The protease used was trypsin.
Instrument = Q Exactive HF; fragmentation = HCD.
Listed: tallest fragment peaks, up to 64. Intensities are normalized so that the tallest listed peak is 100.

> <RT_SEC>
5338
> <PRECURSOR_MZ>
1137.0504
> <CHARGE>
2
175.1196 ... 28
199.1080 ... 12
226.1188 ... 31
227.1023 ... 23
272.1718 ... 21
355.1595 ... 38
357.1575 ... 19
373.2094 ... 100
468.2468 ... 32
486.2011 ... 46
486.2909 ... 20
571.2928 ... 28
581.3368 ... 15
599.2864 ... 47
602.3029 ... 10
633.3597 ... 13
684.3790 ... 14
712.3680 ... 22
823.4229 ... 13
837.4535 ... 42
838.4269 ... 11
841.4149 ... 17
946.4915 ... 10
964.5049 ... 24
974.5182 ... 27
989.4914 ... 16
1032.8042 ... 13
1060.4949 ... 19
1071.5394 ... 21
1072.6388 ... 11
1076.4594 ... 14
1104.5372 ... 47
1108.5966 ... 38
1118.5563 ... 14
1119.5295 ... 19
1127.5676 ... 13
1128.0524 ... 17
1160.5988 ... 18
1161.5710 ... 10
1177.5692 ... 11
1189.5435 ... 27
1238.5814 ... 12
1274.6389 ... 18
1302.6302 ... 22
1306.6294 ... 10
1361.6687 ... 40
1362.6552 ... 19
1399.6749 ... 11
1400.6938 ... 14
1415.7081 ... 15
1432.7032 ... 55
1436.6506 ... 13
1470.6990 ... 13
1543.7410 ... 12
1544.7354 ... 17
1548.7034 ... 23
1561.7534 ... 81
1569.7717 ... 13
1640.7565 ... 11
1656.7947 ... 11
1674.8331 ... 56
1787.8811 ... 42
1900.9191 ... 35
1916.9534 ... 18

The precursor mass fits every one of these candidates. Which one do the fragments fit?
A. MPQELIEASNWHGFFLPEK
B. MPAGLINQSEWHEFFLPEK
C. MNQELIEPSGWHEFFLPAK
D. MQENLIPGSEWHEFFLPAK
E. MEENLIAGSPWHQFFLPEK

Option: A; peptide: MPQELIEASNWHGFFLPEK.

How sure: 0.90
Explained peaks:
| m/z | ion |
|---|---|
| 199.11 | PE-CO internal |
| 226.12 | PQ internal |
| 227.10 | PE internal |
| 355.16 | PQE internal |
| 357.16 | b3 |
| 373.21 | y3 |
| 468.25 | PQEL internal |
| 486.20 | b4 |
| 486.29 | y4 |
| 571.29 | a5 |
| 599.29 | b5 |
| 633.36 | y5 |
| 684.38 | a6 |
| 712.37 | b6 |
| 837.45 | y7 |
| 841.41 | b7 |
| 974.52 | y8 |
| 1071.54 | y18^2+ |
| 1128.05 | parent-H2O^2+ |
| 1160.60 | y9 |
| 1274.64 | y10 |
| 1361.67 | y11 |
| 1432.70 | y12 |
| 1436.65 | b12 |
| 1543.74 | y13-H2O |
| 1544.74 | y13-NH3 |
| 1561.75 | y13 |
| 1640.76 | b14 |
| 1656.79 | y14-H2O |
| 1674.83 | y14 |
| 1787.88 | y15 |
| 1900.92 | b16 |
| 1916.95 | y16 |